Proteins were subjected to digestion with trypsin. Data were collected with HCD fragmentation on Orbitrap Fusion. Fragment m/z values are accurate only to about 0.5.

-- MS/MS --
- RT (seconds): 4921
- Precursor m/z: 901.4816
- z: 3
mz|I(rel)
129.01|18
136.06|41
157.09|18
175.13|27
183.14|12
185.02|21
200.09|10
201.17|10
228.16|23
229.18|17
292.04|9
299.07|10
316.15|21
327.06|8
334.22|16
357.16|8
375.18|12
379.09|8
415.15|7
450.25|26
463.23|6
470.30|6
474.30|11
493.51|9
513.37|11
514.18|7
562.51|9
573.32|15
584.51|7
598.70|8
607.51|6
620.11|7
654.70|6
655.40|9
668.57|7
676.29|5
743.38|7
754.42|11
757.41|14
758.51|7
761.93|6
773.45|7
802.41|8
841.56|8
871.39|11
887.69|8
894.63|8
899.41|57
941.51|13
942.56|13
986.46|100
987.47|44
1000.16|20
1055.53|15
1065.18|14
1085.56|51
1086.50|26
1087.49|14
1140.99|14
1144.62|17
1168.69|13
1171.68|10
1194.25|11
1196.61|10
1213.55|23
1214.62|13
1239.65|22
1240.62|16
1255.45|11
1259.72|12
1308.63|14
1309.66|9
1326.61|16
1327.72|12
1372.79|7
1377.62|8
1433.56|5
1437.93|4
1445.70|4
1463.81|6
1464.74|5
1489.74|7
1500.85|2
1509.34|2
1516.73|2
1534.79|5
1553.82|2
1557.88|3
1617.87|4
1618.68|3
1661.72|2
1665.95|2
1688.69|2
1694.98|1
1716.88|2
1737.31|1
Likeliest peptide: AIMVN[+0.9840]GRVVNIASYQVSPNDVVSIR [90%]
PTMs: deamidation on N5; Chemical formula: C117H196N34O37S; Monoisotopic mass: 2701.4221 Da; Precursor error: +0.3 ppm; Bonds covered: 18 of 24; Measured neutral mass: 2701.423 Da; Residues whose order the peaks leave open: A1-I2, N5-R7, N19-D20, S23-I24
Explained peaks: 136.06 (Y immonium) | 157.09 (a2+ or y1-H2O+) | 175.13 (y1+) | 185.02 (b2+) | 316.15 (b3+) | 357.16 (y3-H2O+) | 375.18 (y3+) | 415.15 (b4+) | 450.25 (y8++) | 474.30 (y4+) | 573.32 (y5+) | 607.51 (y11++) | 743.38 (b7+) | 802.41 (y7+) | 899.41 (y8+) | 941.51 (b9+) | 986.46 (y9+) | 987.47 (y9+ isotope) | 1055.53 (b10+) | 1085.56 (y10+) | 1086.50 (y10+ isotope) | 1144.62 (y21++) | 1168.69 (b11+) | 1194.25 (y22++) | 1196.61 (y11-NH3+) | 1213.55 (y11+) | 1214.62 (y11+ isotope) | 1239.65 (b12+) | 1240.62 (b12+ isotope) | 1259.72 (y23++) | 1308.63 (b13-H2O+) | 1309.66 (b13-H2O+ isotope) | 1326.61 (b13+) | 1327.72 (b13+ isotope) | 1445.70 (y13-H2O+) | 1463.81 (y13+) | 1464.74 (y13+ isotope) | 1489.74 (b14+) | 1516.73 (y14-H2O+) | 1534.79 (y14+) | 1617.87 (b15+) | 1618.68 (b15+ isotope) | 1716.88 (b16+)